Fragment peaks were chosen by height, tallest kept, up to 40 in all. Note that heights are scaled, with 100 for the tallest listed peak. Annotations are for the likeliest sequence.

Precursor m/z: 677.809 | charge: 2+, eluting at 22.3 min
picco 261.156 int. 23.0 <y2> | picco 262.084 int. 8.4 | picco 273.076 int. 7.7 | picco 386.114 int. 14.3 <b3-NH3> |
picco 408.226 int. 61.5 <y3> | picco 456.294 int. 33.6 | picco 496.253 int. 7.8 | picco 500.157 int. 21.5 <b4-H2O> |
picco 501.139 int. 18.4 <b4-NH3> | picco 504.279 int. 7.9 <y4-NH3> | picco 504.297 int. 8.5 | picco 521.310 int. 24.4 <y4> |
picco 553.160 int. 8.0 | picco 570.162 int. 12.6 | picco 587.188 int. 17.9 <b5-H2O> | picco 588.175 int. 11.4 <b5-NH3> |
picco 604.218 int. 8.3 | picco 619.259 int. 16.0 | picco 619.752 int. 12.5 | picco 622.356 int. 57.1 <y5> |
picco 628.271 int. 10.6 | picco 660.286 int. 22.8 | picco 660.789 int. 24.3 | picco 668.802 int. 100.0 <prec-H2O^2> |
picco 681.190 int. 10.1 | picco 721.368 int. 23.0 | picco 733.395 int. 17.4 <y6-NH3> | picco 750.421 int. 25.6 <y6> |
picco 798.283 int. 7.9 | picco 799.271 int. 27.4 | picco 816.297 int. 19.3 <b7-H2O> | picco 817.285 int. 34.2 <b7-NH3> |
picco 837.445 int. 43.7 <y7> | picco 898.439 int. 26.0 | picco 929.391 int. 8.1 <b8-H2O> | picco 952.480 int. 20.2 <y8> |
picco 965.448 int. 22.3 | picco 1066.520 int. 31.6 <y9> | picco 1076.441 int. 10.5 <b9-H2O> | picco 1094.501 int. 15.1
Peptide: QC[Carbamidomethyl]NDSQTLFNK
Confidence: firm, 99%
Mods: carbamidomethylation on C2
Calculated monoisotopic mass: 1353.5983 Da
Intensity explained: 64%
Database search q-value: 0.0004

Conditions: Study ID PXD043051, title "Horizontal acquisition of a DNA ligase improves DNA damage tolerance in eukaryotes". The sample originates from Adineta vaga. Recorded for this sample: material: whole animal soluble protein extract. The digesting enzyme was trypsin. Spectra were acquired on timsTOF Pro.